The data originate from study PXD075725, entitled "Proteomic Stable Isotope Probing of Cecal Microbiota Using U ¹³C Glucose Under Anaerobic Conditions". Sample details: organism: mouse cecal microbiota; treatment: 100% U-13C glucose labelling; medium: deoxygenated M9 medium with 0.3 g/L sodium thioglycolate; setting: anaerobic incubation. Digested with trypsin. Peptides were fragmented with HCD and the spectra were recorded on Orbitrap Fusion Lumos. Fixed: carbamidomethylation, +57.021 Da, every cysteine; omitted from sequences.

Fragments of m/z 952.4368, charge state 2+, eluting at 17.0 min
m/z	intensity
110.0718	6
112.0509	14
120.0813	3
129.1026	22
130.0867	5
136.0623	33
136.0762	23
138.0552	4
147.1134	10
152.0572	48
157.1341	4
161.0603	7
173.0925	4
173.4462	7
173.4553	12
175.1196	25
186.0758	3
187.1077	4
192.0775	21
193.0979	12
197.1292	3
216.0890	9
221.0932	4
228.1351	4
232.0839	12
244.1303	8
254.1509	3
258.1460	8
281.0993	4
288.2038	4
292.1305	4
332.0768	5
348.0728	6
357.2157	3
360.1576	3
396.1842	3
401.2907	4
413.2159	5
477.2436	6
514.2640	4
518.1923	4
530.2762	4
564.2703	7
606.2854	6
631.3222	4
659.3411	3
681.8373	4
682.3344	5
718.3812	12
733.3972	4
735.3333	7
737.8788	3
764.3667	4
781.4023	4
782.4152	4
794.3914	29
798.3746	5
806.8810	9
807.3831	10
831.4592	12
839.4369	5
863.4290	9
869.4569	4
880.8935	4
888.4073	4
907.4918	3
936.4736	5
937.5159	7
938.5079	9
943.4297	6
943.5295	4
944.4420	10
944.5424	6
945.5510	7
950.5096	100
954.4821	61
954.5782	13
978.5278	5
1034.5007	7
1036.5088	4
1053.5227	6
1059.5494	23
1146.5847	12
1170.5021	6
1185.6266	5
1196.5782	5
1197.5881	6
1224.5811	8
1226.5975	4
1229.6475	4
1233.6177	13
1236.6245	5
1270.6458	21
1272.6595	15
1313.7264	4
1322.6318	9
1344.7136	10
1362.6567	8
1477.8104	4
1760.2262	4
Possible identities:
  AGYSYESSPVKEEASSGR (0.99)
Chemical formula: C80H122N22O32 | Monoisotopic mass: 1902.8595 Da | Error: -0.3 ppm | Bonds covered: 11 of 17 | Observed mass: 1902.859 Da
Ion assignments:
y1 175.1196
y10 1059.5494
Y immonium 136.0762
y12 1233.6177
y11 1146.5847
y15++ 13C 807.3831
y8 863.4290
y15++ 806.8810
y13 1362.6567
y7 735.3333
y5 477.2436
y6 606.2854
precursor-H2O++ 943.4297
y13++ 13C 682.3344
y15-NH3++ 798.3746
y13++ 681.8373
y16++ 888.4073
b3 292.1305
y10++ 530.2762